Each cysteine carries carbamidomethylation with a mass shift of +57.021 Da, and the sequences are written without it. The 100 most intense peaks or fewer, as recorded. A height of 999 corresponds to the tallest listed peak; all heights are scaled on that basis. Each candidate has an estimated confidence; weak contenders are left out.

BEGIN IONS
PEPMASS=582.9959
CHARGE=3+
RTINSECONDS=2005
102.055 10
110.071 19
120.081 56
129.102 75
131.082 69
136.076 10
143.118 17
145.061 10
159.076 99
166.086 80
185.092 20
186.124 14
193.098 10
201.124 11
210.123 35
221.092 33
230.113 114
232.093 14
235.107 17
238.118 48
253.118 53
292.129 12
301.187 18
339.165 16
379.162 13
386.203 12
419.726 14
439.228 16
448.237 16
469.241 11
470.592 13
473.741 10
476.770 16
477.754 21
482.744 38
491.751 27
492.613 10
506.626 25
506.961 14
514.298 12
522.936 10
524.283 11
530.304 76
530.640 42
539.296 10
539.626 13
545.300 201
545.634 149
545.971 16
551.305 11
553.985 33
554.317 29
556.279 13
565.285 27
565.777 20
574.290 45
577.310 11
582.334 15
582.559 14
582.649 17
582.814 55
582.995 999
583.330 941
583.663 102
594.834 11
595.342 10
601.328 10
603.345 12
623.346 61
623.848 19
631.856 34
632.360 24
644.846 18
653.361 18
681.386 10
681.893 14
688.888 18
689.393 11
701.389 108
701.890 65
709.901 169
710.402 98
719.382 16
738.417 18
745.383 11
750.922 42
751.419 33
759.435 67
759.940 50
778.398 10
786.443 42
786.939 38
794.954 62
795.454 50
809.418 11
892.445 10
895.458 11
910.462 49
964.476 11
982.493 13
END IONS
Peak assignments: immonium E 102.055, a2 131.082, b2 159.076, b3 230.113, b5 386.203, y7-NH3(2+) 419.726, y8(2+) 476.770, y14(3+) 506.626, y14(3+) isotope 506.961, b7-H2O 524.283, y15(3+) 530.304, y15(3+) isotope 530.640, y16(3+) 553.985, y16(3+) isotope 554.317, precursor(3+) 582.995, precursor(3+) isotope 583.330, precursor(3+) 2nd isotope 583.663, y10-NH3(2+) 594.834, y10(2+) 603.345, y11-NH3(2+) 623.346, y11-NH3(2+) isotope 623.848, y11(2+) 631.856, y11(2+) isotope 632.360, y12(2+) 681.386, y12(2+) isotope 681.893, y13-NH3(2+) 701.389, y13-NH3(2+) isotope 701.890, y13(2+) 709.901, y13(2+) isotope 710.402, y14-NH3(2+) 750.922, y14-NH3(2+) isotope 751.419, y14(2+) 759.435, y14(2+) isotope 759.940, y15-NH3(2+) 786.443, y15-NH3(2+) isotope 786.939, y15(2+) 794.954, y15(2+) isotope 795.454
Possible sequences:
1. SAAVGVGPRPPRERGQL (90%)
Formula: C74H127N27O22 | Precursor error: +0.6 ppm | Explained intensity: 69% | Bond coverage: 8 of 16 | Taxon: Homo sapiens

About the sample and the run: Sample organism: Homo sapiens. Sample conditions: material: prefrontal cortex, sarkosyl-insoluble filament extract; clinical group: FTLD-TDP type C; extract: sarkosyl-insoluble, chymotrypsin digest; fraction: 3. The proteins had been digested by chymotrypsin. The fragmentation method was HCD, and the measurements were made on Q Exactive Plus.